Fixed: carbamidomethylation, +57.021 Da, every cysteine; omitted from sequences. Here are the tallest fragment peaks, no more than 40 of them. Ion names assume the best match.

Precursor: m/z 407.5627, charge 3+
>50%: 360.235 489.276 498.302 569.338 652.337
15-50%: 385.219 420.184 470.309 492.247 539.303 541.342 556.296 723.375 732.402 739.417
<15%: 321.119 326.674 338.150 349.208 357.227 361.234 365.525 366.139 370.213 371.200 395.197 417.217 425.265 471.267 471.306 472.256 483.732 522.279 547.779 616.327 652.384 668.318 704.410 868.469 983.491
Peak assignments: 569.34 b5; 489.28 y4; 498.30 b4; 652.34 y5; 360.24 y3; 385.22 b3; 541.34 a5; 723.38 y6; 732.40 b6; 470.31 a4; 704.41 a6; 326.67 y5++; 471.27 y4-H2O; 357.23 a3
Top hit: RVELAYEGKR
Probability correct: 0.99
Calculated mass: 1219.6673 Da
Explained intensity: 70%
Bonds covered: 5 of 9
Neutral mass: 1219.666 Da
Residues the ladder does not order: R1-E3, G8-R10

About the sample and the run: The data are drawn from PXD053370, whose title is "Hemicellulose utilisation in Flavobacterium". Sample: Flavobacterium sp. F52. Conditions of this sample: strain: DSM2064 (UW101); material: whole cells; medium: minimal A medium with xyloglucan. The digesting enzyme was trypsin. The data come from Orbitrap Fusion.